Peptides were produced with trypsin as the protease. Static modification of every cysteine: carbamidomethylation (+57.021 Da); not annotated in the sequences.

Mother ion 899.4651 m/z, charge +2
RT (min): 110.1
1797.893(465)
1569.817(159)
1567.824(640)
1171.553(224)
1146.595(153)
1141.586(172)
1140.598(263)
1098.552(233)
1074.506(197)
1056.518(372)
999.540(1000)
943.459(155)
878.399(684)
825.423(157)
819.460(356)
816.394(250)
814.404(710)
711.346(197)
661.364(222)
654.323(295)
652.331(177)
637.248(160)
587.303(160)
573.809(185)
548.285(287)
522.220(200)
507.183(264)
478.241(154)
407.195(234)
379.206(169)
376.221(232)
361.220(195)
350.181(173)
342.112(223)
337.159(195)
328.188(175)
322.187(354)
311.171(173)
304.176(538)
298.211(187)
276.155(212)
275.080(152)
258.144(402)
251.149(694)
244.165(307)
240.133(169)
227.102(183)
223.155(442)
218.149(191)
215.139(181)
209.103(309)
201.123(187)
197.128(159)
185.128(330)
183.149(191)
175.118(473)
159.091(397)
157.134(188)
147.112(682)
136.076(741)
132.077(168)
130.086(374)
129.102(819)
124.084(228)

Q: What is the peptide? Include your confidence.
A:
1) HLAHQLGLEFFEASAK, 0.99

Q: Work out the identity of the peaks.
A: y(1)-H2O (129.102), y(1)-NH3 (130.086), y(1) (147.112), y(2)-NH3 (201.123), y(2) (218.149), a(2) (223.155), b(2) (251.149), b(3)-H2O (304.176), b(3) (322.187), int. AHQ (337.159), y(4) (376.221), int. HQL (379.206), b(10)++ (573.809), b(5) (587.303), y(6) (652.331), b(9) (999.540), y(10) (1098.552), b(10) (1146.595)

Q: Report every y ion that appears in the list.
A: y1, y2, y4, y6 and y10.

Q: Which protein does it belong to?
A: Ras-related protein Rab-3 (A0A5K4FFP1), residues 145 to 160.